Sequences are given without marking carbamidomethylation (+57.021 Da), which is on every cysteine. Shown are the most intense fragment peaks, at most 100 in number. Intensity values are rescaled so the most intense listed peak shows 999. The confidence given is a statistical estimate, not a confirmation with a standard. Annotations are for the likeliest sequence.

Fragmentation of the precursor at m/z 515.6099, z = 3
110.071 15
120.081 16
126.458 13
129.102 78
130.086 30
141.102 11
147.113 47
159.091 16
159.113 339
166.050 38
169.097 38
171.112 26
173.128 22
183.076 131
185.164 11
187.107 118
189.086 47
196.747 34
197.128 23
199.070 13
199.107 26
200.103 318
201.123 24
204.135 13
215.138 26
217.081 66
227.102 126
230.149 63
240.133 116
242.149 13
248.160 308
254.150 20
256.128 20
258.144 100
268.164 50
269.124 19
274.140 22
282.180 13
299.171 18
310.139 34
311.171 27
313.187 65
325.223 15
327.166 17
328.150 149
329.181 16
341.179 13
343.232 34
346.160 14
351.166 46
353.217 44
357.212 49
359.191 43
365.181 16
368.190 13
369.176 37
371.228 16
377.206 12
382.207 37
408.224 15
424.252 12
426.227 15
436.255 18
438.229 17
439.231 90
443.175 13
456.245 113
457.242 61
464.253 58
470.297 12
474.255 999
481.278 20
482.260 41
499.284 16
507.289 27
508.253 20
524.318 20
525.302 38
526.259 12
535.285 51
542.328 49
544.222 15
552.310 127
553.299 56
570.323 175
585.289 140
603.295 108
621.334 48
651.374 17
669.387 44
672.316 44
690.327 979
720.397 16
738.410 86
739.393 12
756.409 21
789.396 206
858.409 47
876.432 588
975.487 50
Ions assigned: 147.113 is y1 +K, 248.160 is y2 +T, 377.206 is y3 +E, 474.255 is y4 +P, 603.295 is y5 +E, 690.327 is y6 +S, 789.396 is y7 +V, 876.432 is y8 +S, 975.487 is y9 +V, 200.103 is b2 +AQ, 313.187 is b3 +I, 457.242 is b5 +GS, 570.323 is b6 +L, 669.387 is b7 +V, 129.102 is y1-H2O, 130.086 is y1-NH3, 230.149 is y2-H2O, 359.191 is y3-H2O, 456.245 is y4-H2O, 585.289 is y5-H2O, 672.316 is y6-H2O, 858.409 is y8-H2O, 183.076 is b2-NH3, 439.231 is b5-H2O, 552.310 is b6-H2O, 553.299 is b6-NH3, 651.374 is b7-H2O, 738.410 is b8-H2O, 739.393 is b8-NH3, 542.328 is a6, 159.113 is internal VS-CO, 169.097 is internal VS-H2O, 171.112 is internal IG, 173.128 is internal SL-CO, 187.107 is internal VS, 189.086 is internal SE-CO, 199.070 is internal SE-H2O, 199.107 is internal EP-CO, 201.123 is internal SL, 217.081 is internal SE, 227.102 is internal EP, 240.133 is internal IGS-H2O, 242.149 is internal QI, 256.128 is internal SVS-H2O, 258.144 is internal IGS, 274.140 is internal SVS, 299.171 is internal QIG, 310.139 is internal PET-H2O, 328.150 is internal PET, 357.212 is internal GSLV, 371.228 is internal IGSL, 443.175 is internal SEPE
Top candidate: AQIGSLVSVSEPETK
Estimated probability: 0.99
Modifications: none
Elemental formula: C66H113N17O25
Calculated monoisotopic mass: 1543.8094 Da
Share of listed intensity explained: 85%
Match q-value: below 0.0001
Source protein: Enoyl reductase (ER) domain-containing protein (SMACR_06812, A0A8S8ZI93)
Organism: Sordaria macrospora

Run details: Species: Sordaria macrospora. Experimental condition: strain: R19027 (wild type); genotype: wild type; genome: PRJNA391581; material: mycelium; time: 7 days; medium: BMM liquid medium; method: trypsin digestion, pH 8. Digestion protease: trypsin.